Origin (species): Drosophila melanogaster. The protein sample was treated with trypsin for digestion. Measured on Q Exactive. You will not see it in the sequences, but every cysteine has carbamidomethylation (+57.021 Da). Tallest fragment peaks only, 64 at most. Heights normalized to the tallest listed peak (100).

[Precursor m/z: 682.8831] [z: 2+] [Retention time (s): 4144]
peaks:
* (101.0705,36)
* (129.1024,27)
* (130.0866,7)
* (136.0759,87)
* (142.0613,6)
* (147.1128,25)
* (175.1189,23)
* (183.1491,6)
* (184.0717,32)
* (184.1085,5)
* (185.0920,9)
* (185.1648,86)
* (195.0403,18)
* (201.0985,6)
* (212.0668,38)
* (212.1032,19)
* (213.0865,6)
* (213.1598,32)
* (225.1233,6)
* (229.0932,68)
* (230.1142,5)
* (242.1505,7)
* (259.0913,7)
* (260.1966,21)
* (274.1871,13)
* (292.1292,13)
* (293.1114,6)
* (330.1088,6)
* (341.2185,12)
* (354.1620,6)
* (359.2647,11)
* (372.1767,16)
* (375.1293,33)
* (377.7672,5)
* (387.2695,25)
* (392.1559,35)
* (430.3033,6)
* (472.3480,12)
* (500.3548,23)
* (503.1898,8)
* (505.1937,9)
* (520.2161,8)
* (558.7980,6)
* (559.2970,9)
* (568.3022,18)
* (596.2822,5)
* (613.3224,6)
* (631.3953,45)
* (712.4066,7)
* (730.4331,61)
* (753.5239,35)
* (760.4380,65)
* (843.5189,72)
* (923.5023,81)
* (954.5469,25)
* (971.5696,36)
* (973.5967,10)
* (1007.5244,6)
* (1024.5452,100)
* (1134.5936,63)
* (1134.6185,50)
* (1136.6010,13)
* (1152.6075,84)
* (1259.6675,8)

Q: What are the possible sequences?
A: VIQTYEMIIVR (confident, 99%)

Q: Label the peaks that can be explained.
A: 175.1189 = y1 +R; 274.1871 = y2 +V; 387.2695 = y3 +I; 500.3548 = y4 +I; 631.3953 = y5 +M; 760.4380 = y6 +E; 923.5023 = y7 +Y; 1024.5452 = y8 +T; 1152.6075 = y9 +Q; 213.1598 = b2 +VI; 341.2185 = b3 +Q; 1007.5244 = y8-NH3; 1134.5936 = y9-H2O; 185.1648 = a2; 212.1032 = int(QT-H2O); 230.1142 = int(QT); 242.1505 = int(IQ); 293.1114 = int(YE); 101.0705 = imm. Q; 136.0759 = imm. Y
Likely interfering peptide: NNYQIEELVLK (2+), giving 147.1128 = y1; 229.0932 = b2; 260.1966 = y2; 359.2647 = y3; 392.1559 = b3; 472.3480 = y4; 520.2161 = b4; 730.4331 = y6; 843.5189 = y7; 971.5696 = y8